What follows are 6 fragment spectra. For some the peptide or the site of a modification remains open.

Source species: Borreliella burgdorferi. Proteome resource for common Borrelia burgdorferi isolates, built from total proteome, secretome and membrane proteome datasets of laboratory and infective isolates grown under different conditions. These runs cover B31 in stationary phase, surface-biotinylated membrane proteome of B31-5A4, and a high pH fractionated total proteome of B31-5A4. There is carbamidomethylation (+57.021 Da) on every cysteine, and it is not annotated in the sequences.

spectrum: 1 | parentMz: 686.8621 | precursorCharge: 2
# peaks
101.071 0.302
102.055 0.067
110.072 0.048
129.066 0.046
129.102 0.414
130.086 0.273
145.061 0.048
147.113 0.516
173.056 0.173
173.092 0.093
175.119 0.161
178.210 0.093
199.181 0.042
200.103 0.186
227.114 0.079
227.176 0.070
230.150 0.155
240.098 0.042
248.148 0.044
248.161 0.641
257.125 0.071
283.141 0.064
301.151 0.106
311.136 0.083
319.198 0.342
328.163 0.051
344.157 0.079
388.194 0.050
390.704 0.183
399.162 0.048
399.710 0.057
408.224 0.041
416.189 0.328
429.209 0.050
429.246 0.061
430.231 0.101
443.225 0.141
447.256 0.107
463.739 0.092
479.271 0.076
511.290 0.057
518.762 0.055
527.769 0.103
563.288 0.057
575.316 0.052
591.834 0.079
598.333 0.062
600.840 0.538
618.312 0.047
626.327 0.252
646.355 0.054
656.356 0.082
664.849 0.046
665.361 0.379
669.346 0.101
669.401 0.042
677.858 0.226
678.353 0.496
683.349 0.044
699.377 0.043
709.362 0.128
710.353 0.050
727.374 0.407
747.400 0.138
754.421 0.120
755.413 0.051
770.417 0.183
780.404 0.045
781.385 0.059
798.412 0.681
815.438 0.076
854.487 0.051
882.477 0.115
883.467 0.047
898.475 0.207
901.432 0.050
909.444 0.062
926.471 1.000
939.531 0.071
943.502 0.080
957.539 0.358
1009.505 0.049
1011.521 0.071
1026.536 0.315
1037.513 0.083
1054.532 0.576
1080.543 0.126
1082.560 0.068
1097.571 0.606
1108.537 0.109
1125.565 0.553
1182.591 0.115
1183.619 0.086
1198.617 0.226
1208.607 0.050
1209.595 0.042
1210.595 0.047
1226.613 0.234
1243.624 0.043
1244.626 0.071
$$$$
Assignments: no assignments
Putative peptide: none found
Precursor neutral mass: 1371.710 Da

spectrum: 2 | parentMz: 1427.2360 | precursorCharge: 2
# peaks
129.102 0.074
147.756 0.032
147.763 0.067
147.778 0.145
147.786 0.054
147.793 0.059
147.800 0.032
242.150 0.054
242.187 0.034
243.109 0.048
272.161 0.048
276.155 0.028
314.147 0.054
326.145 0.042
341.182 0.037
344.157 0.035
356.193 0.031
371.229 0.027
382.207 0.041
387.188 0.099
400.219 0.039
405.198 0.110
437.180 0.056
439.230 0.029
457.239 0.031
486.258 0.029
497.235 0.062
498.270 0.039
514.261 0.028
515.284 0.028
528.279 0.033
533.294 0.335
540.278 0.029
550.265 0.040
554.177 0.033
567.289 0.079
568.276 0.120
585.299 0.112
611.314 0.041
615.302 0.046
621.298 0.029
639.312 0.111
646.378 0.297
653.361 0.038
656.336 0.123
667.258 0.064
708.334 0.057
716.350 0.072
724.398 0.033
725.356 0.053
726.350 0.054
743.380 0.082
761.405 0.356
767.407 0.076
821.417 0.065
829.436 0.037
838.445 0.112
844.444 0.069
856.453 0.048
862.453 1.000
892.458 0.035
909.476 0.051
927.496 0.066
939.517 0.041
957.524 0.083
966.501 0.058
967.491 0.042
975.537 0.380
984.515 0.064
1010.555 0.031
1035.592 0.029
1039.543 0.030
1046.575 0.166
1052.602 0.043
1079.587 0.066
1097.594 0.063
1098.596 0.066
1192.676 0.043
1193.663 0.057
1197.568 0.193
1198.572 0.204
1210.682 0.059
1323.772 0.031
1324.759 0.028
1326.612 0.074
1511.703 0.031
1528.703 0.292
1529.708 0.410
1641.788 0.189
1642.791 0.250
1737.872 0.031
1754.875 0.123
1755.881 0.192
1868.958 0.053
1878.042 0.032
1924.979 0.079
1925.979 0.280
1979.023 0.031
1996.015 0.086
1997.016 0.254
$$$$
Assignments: no assignments
Putative peptide: unknown
Precursor neutral mass: 2852.457 Da

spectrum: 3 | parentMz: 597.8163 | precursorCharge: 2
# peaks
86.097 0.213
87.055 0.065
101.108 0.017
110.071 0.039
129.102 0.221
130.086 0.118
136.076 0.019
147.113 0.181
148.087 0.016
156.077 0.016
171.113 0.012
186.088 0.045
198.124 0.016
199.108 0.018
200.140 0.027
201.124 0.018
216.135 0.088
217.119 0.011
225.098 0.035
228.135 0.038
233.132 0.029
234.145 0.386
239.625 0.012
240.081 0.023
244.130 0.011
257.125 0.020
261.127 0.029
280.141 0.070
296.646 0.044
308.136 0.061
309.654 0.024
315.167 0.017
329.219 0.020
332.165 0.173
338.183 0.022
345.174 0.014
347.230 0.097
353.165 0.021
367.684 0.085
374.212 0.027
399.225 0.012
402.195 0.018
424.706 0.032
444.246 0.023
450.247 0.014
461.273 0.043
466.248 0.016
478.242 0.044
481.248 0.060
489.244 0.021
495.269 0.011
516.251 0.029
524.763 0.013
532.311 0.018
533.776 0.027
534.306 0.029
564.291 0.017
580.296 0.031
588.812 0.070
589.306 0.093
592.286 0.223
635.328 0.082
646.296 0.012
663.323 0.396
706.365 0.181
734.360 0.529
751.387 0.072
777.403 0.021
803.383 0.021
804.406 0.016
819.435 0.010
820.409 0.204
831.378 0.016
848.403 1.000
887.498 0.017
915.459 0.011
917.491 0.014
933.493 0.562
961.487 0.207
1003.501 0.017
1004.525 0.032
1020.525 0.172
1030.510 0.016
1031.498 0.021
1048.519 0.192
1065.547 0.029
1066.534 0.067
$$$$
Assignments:
86.097  immonium L/I
87.055  immonium N
101.108  immonium K
129.102  y(1)-H2O
130.086  y(1)-NH3
147.113  y(1)
186.088  internal-AN
200.140  internal-NL-CO
201.124  internal-LS
216.135  y(2)-H2O
217.119  y(2)-NH3
228.135  internal-NL
234.145  y(2)
315.167  internal-NLS
329.219  y(3)-H2O
347.230  y(3)
444.246  y(4)-NH3
461.273  y(4)
532.311  y(5)
588.812  precursor-H2O 2+
589.306  precursor-NH3 2+
635.328  a(6)
663.323  b(6)
706.365  a(7)
734.360  b(7)
820.409  a(8)
831.378  b(8)-NH3
848.403  b(8)
933.493  a(9)
961.487  b(9)
1020.525  a(10)
1030.510  b(10)-H2O
1031.498  b(10)-NH3
1048.519  b(10)
Putative peptide: PLVVS(ph)SANLSK
Confidence: 0.80
Not ruled out: PLVVSS(ph)ANLSK 0.15
Precursor neutral mass: 1193.618 Da

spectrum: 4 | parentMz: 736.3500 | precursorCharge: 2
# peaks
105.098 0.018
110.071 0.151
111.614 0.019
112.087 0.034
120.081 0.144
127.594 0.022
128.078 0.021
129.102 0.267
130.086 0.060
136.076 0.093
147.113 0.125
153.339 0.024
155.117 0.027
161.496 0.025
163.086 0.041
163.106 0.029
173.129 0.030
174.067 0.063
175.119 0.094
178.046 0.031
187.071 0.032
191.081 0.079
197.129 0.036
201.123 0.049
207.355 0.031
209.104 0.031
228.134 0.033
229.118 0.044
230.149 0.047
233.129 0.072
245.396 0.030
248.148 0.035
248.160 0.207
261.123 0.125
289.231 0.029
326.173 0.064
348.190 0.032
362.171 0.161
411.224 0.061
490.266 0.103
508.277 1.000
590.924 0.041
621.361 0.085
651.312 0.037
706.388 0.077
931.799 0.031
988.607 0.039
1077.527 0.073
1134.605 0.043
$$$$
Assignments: no assignments
Putative peptide: unknown
Precursor neutral mass: 1470.685 Da

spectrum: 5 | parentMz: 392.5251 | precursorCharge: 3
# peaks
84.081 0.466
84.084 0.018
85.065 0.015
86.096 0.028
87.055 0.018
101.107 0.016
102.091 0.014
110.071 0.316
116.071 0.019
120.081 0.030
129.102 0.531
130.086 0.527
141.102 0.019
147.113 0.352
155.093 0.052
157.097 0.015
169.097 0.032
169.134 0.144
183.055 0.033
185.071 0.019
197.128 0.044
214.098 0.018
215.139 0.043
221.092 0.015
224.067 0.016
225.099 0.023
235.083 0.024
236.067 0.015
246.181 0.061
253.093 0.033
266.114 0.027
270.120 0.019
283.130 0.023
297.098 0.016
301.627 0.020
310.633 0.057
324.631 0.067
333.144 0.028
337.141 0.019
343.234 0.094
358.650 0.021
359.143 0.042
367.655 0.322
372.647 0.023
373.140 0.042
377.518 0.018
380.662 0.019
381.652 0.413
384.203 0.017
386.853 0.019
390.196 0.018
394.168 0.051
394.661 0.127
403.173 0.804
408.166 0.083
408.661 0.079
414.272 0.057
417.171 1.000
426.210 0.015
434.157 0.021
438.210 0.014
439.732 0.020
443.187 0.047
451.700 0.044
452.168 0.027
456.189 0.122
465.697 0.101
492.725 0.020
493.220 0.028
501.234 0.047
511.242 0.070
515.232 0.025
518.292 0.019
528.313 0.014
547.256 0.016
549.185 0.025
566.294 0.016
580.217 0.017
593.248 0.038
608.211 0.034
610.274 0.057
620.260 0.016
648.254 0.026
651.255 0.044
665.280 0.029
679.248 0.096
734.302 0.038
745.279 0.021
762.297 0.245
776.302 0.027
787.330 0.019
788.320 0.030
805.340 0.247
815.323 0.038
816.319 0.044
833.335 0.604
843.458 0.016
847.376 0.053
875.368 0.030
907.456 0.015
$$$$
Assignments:
84.081  immonium K-NH3
86.096  immonium L/I
87.055  immonium N
101.107  a(1)
129.102  y(1)-H2O
130.086  y(1)-NH3
147.113  y(1)
246.181  y(2)
337.141  y(5)-H2O 2+
343.234  a(3)
386.853  precursor-NH3 3+
394.168  y(6)-H2O 2+
394.661  y(6)-NH3 2+
403.173  y(6) 2+
465.697  b(7) 2+
515.232  b(8) 2+
787.330  y(6)-H2O
788.320  y(6)-NH3
805.340  y(6)
Putative peptide: KLENY(ph)TTVK
Confidence: 0.85
PTMs: phosphorylation on Y5 | Precursor neutral mass: 1174.553 Da | Order not fixed by the main ion series: K1-E3, N4-T7

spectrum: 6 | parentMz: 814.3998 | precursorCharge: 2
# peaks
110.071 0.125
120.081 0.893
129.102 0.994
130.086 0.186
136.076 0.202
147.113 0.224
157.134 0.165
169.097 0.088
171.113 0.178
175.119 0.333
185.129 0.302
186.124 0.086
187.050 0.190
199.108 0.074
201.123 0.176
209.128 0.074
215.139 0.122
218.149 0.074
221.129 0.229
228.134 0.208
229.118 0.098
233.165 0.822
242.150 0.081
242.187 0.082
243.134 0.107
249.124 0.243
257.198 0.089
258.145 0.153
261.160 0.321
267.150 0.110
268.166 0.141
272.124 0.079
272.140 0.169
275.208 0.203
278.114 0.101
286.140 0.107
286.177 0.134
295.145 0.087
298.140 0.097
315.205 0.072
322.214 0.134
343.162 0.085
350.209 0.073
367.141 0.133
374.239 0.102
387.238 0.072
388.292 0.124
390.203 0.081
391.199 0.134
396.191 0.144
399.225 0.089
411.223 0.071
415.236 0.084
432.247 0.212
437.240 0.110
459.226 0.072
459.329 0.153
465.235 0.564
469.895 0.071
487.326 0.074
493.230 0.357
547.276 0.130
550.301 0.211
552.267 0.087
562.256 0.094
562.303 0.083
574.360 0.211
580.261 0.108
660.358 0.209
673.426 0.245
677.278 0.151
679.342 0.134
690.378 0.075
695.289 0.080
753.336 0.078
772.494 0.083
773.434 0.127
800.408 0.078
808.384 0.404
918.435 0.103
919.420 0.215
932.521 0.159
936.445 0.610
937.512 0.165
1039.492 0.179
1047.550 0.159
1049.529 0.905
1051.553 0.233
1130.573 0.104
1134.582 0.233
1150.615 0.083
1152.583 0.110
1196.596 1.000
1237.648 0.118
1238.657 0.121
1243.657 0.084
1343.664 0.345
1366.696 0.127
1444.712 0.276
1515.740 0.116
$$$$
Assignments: no assignments
Putative peptide: no reliable match
Precursor neutral mass: 1626.785 Da